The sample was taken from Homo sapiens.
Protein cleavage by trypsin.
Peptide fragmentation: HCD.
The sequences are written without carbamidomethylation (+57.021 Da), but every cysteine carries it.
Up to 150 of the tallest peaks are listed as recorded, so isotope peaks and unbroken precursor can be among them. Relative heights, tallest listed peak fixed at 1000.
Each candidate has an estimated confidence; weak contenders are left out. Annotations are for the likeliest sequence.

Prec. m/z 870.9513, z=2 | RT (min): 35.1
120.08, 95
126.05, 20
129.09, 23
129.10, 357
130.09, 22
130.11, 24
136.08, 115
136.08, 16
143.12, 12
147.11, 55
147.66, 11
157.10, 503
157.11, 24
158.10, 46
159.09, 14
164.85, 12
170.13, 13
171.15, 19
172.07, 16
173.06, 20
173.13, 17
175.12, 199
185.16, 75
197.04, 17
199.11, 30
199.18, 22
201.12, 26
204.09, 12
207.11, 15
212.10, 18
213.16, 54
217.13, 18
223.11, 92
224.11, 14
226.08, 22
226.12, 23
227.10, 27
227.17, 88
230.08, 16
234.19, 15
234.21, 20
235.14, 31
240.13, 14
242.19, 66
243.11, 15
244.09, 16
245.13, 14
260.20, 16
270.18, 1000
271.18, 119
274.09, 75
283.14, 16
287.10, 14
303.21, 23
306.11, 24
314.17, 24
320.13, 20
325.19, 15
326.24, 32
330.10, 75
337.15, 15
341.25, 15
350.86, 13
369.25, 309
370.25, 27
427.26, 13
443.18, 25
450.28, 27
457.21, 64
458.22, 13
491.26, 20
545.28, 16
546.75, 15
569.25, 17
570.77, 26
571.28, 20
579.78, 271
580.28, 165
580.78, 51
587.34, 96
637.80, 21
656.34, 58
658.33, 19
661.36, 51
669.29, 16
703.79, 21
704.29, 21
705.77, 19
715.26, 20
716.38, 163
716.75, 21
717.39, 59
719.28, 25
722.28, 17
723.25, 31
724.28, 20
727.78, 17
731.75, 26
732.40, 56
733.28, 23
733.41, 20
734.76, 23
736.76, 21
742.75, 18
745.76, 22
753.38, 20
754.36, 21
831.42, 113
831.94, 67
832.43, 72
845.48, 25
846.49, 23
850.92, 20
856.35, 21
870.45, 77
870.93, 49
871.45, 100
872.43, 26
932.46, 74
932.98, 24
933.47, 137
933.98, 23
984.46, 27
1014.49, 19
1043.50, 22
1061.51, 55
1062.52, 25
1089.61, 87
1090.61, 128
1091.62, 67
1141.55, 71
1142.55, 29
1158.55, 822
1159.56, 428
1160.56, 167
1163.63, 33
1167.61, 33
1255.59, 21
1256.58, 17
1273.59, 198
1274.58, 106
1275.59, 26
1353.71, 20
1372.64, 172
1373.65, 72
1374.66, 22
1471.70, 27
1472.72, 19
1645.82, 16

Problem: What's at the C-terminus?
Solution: Arginine (R).

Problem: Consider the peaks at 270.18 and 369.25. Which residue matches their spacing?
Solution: Gap 99.07: valine (V), residue mass 99.07.

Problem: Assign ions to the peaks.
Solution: immonium F at 120.08, a1 at 129.10, a1 iso1 at 130.11, b1 at 157.10, y1-H2O at 157.11, b1 iso1 at 158.10, y1 at 175.12, int LV-CO at 185.16, int PE-CO at 199.11, int LV at 213.16, int PE at 227.10, a2 at 242.19, b2 at 270.18, b2 iso1 at 271.18, y2 at 303.21, int VVD at 314.17, a3 at 341.25, b3 at 369.25, b3 iso1 at 370.25, int LVVD at 427.26, y3 at 450.28, y7-NH3^2 at 458.22, y9-H2O^2 at 570.77, y9^2 at 579.78, y9^2 iso1 at 580.28, y9^2 iso2 at 580.78, y4 at 587.34, y5 at 716.38, y5 iso1 at 717.39, y6 at 831.42, y7 at 932.46, y8-H2O at 1043.50, y8 at 1061.51, y8 iso1 at 1062.52, y9 at 1158.55, y9 iso1 at 1159.56, y9 iso2 at 1160.56, y10-H2O at 1255.59, y10-H2O iso1 at 1256.58, y10 at 1273.59, y10 iso1 at 1274.58, y10 iso2 at 1275.59, y11 at 1372.64, y11 iso1 at 1373.65, y11 iso2 at 1374.66

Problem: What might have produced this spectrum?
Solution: (+43.01)-LLVVDPETDEHFKR
Probability: 99%

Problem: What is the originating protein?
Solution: Na(+)/H(+) exchange regulatory cofactor NHE-RF2 (NHERF2, Q15599), residues 225 to 238.

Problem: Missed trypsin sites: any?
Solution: The enzyme failed to cut after K13, giving a count of 1.